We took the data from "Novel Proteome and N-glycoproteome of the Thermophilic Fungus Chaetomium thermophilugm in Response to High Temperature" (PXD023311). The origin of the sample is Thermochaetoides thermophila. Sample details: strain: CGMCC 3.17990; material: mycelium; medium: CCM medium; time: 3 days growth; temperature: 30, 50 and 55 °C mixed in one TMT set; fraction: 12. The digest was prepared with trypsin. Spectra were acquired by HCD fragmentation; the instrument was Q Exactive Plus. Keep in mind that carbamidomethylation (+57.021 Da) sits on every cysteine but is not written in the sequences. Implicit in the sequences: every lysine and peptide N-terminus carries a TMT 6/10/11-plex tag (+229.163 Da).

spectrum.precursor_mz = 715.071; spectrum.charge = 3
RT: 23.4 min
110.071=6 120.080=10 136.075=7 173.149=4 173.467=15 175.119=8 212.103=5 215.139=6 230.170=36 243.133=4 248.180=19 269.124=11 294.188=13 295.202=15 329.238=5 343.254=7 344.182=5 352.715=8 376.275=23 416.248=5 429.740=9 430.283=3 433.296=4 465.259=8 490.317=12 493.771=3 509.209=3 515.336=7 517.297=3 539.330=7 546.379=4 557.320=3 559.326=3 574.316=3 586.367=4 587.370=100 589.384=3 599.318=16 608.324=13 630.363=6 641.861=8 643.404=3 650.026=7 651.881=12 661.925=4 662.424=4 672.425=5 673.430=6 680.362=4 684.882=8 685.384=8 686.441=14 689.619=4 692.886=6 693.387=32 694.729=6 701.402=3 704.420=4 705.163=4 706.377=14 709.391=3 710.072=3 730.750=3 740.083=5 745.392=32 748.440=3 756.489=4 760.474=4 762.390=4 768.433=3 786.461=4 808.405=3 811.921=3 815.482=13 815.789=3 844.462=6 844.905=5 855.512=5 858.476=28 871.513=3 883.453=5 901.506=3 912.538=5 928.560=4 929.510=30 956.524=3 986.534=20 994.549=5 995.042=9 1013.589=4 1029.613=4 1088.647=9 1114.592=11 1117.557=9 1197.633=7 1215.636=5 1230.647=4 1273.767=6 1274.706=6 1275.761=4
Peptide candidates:
  VTEGELAGQTLEVPNK (confidence 99%)
PTMs: only the fixed ones
Intensity explained: 42%
Bond coverage: 14 of 15
Protein: Transcription elongation factor SPT5 (CTHT_0018030, G0S2P9)
Protein positions: 506-521
Species: Chaetomium thermophilum
Neutral mass: 2142.191 Da
Order taken from the database: G4-E5
Ions assigned: 376.275 y(1) +K, 490.317 y(2) +N, 587.370 y(3) +P, 294.188 y(3)++, 686.441 y(4) +V, 815.482 y(5) +E, 928.560 y(6) +L, 1029.613 y(7) +T, 329.238 b(1) +V, 430.283 b(2) +T, 559.326 b(3) +E, 745.392 b(5) +GE, 858.476 b(6) +L, 929.510 b(7) +A, 986.534 b(8) +G, 1114.592 b(9) +Q, 1215.636 b(10) +T, 1197.633 b(10)-H2O, 709.391 p-NH3+++, 344.182 TLE internal, 230.170 cleaved tag